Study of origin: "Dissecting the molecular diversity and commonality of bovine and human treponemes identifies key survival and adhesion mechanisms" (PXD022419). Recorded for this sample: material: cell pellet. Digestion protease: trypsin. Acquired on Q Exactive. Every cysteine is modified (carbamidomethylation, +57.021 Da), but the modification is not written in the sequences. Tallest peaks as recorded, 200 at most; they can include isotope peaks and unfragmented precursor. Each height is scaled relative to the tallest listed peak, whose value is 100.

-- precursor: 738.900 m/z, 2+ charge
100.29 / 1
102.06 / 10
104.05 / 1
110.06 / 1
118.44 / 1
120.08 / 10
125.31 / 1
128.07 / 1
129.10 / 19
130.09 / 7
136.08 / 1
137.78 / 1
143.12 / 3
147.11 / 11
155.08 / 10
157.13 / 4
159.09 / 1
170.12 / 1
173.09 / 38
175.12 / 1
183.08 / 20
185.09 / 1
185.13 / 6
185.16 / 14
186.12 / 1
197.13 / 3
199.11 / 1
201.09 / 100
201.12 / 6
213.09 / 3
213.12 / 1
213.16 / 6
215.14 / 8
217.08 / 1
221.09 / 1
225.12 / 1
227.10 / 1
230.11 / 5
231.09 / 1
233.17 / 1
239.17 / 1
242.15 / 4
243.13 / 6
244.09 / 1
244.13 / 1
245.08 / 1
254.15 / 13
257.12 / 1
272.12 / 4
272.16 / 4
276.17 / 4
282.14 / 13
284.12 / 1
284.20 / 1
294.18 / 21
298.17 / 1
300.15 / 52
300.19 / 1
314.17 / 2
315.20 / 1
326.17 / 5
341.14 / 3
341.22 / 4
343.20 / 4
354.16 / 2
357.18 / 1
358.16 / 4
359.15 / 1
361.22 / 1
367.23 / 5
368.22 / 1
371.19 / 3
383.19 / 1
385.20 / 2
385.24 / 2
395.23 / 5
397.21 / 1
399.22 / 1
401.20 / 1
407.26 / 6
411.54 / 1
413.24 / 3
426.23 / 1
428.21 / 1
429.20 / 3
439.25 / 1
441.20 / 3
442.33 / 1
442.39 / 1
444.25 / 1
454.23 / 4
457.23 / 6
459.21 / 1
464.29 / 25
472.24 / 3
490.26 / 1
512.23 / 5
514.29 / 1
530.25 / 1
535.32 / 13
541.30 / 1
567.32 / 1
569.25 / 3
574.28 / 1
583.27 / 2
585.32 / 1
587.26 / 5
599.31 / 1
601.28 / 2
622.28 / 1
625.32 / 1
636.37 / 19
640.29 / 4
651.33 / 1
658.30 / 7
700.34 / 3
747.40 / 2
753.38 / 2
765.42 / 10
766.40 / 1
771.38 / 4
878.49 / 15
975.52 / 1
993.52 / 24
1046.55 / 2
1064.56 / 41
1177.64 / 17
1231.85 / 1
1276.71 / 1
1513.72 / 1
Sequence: EAVIADLETAGLFK
Probability: 0.99
Modifications: none
Formula: C67H109N15O22
Explained intensity: 78%
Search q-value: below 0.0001
From protein: Valine--tRNA ligase (valS, A0AA87NSA3)
Location: 334-347
Neutral mass: 1475.785 Da
Matched peaks: y1+ at 147.11; y2+ at 294.18; y3+ at 407.26; y4+ at 464.29; y5+ at 535.32; y6+ at 636.37; y7+ at 765.42; y8+ at 878.49; y9+ at 993.52; y10+ at 1064.56; y11+ at 1177.64; y12+ at 1276.71; b2+ at 201.09; b3+ at 300.15; b4+ at 413.24; b6+ at 599.31; y1-H2O+ at 129.10; y1-NH3+ at 130.09; y2-H2O+ at 276.17; y7-H2O+ at 747.40; y10-H2O+ at 1046.55; b2-H2O+ at 183.08; b3-H2O+ at 282.14; b4-H2O+ at 395.23; a1+ at 102.06; a2+ at 173.09; a3+ at 272.16; a4+ at 385.24; int(IA-CO) at 157.13; int(IA) at 185.13; int(VI-CO) at 185.16; int(ET-H2O) at 213.09; int(VI) at 213.16; int(LE-CO) at 215.14; int(LE-H2O) at 225.12; int(TAG) at 230.11; int(ET) at 231.09; int(AGL) at 242.15; int(LE) at 243.13; int(AVI) at 284.20; int(TAGL) at 343.20; int(DLE) at 358.16; int(ETAG) at 359.15; int(VIAD) at 399.22; int(ADLE) at 429.20; int(DLET) at 459.21; immonium F at 120.08